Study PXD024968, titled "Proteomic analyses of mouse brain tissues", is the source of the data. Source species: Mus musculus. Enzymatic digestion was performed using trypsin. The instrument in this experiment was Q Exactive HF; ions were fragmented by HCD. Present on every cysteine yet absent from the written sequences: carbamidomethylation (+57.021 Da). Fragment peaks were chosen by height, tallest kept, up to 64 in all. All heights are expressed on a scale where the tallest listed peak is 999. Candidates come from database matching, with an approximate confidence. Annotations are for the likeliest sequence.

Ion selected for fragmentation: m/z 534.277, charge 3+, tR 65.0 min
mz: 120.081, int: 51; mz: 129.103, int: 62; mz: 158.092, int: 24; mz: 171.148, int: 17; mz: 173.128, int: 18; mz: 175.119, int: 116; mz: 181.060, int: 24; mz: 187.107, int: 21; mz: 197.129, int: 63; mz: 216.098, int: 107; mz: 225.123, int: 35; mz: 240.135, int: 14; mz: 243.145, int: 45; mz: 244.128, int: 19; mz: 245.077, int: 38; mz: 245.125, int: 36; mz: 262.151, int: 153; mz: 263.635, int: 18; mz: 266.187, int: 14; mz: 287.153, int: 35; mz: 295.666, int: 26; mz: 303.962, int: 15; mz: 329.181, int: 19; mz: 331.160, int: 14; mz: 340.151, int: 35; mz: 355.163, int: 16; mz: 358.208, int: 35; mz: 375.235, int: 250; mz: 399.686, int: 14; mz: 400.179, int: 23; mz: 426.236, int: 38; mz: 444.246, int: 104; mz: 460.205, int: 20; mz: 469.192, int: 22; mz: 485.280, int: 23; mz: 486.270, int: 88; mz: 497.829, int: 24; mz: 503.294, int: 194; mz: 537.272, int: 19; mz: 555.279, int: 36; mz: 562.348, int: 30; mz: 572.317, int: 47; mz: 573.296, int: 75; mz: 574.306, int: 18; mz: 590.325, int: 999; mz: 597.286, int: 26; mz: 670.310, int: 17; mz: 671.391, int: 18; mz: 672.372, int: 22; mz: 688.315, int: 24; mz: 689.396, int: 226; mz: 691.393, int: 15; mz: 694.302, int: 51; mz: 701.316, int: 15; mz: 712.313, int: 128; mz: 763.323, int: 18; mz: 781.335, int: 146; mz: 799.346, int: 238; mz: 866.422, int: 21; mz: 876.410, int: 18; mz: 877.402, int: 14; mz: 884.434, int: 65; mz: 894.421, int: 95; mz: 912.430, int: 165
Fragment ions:
175.119 y1
262.151 y2
375.235 y3
503.294 y4
590.325 y5
295.666 y5++
689.396 y6
225.123 b2
340.151 b3
469.192 b4
597.286 b5
712.313 b6
799.346 b7
400.179 b7++
912.430 b8
158.092 y1-NH3
245.125 y2-NH3
358.208 y3-NH3
485.280 y4-H2O
486.270 y4-NH3
243.145 y4-H2O++
572.317 y5-H2O
573.296 y5-NH3
287.153 y5-NH3++
672.372 y6-NH3
694.302 b6-H2O
781.335 b7-H2O
894.421 b8-H2O
197.129 a2
884.434 a8
187.107 internal VS
216.098 internal SQ
244.128 internal KD
245.077 internal DE
329.181 internal SQL
331.160 internal KDS
444.246 internal KDSL
460.205 internal EKDS
Proposed peptides: {"[Gln->pyro-Glu]-QLDEKDSLVSQLSR": "confident, 99%"}
Molecular formula: C67H113N19O26
Explained intensity: 87%
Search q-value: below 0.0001
Source protein: Myosin-1 (Myh1, Q5SX40)
Position in protein: 1297-1310
Taxon: Mus musculus
Measured neutral mass: 1599.809 Da
Residues whose order the peaks leave open: Q1-L2